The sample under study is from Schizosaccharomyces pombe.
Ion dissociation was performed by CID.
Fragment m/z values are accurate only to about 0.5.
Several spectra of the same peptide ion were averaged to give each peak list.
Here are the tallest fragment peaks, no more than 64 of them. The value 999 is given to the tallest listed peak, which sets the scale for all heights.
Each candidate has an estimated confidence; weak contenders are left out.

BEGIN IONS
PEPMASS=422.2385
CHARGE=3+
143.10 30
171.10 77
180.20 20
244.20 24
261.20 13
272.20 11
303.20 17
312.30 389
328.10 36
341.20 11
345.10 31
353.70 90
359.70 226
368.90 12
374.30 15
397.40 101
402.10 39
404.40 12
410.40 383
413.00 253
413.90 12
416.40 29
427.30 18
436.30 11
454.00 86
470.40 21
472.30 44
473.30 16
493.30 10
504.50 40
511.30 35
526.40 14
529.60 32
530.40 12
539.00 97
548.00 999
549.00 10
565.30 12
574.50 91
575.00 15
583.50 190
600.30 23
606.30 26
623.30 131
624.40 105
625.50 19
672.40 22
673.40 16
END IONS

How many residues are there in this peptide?
It contains 12 residues.

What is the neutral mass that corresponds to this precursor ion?
1263.694 Da, from (m/z − 1.00728) × 3.

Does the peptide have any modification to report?
Negative.

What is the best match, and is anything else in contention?
VASTIGIPVDHR
Assignment confidence: 99%
Not ruled out: -

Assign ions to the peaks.
143.10: a2
171.10: b2
312.30: y2 or y5++
359.70: y6-H2O++ or y10-H2O+++
397.40: y7++
454.00: y8++
472.30: b5
473.30: b5 M+1
504.50: y9++
511.30: b6-H2O
539.00: y10-H2O++
548.00: y10++
574.50: y11-H2O++
583.50: y11++
606.30: y5-NH3
623.30: y5

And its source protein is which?
Large ribosomal subunit protein eL13 (rpl13, O74175), residues 89 to 100.

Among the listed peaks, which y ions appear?
y5, y7, y8, y9, y10 and y11.

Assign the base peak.
m/z 548.00 corresponds to y10++, i.e. the last 10 residues (STIGIPVDHR), charge 2+.

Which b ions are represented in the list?
b2 and b5.